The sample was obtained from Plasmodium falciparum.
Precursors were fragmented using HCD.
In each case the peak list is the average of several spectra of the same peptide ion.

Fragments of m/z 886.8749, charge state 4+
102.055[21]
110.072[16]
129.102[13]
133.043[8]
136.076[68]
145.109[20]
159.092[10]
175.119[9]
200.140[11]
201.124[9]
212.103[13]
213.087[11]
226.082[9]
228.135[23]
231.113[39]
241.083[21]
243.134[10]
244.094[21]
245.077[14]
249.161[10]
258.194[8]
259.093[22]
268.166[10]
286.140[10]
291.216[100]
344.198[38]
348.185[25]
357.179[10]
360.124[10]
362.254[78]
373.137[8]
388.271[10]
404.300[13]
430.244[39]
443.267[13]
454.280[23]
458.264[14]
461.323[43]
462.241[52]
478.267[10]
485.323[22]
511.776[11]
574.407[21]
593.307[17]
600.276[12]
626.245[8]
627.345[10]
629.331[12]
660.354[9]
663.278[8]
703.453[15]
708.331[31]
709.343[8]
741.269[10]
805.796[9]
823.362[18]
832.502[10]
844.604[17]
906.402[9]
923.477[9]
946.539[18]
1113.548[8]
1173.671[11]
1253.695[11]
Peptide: (itraq4)-GLDYDDT(ph)DDDDDEEEEYINLNEELVAK(itraq4)
How sure: confident
Close rivals: none found
PTMs: an iTRAQ 4-plex tag on the N-terminus, phosphorylation on T7 and an iTRAQ 4-plex tag on K27 | Calculated monoisotopic mass: 3543.4705 Da | Matched intensity: 45% | Backbone bonds with an ion: 12 of 26
Assigned peaks:
102.055[21] (imm. E)
110.072[16] (none)
129.102[13] (none)
133.043[8] (none)
136.076[68] (imm. Y)
145.109[20] (cleaved tag)
159.092[10] (none)
175.119[9] (none)
200.140[11] (none)
201.124[9] (none)
212.103[13] (none)
213.087[11] (none)
226.082[9] (none)
228.135[23] (none)
231.113[39] (none)
241.083[21] (none)
243.134[10] (none)
244.094[21] (none)
245.077[14] (none)
249.161[10] (none)
258.194[8] (none)
259.093[22] (none)
268.166[10] (none)
286.140[10] (none)
291.216[100] (y1)
344.198[38] (none)
348.185[25] (none)
357.179[10] (int LNE)
360.124[10] (none)
362.254[78] (y2)
373.137[8] (int NEE)
388.271[10] (none)
404.300[13] (none)
430.244[39] (b3)
443.267[13] (none)
454.280[23] (none)
458.264[14] (none)
461.323[43] (y3)
462.241[52] (none)
478.267[10] (none)
485.323[22] (none)
511.776[11] (none)
574.407[21] (y4)
593.307[17] (b4)
600.276[12] (none)
626.245[8] (none)
627.345[10] (none)
629.331[12] (none)
660.354[9] (none)
663.278[8] (none)
703.453[15] (y5)
708.331[31] (b5)
709.343[8] (b5 isotope)
741.269[10] (none)
805.796[9] (none)
823.362[18] (b6)
832.502[10] (y6)
844.604[17] (none)
906.402[9] (b7-H3PO4)
923.477[9] (none)
946.539[18] (y7)
1113.548[8] (none)
1173.671[11] (y9)
1253.695[11] (none)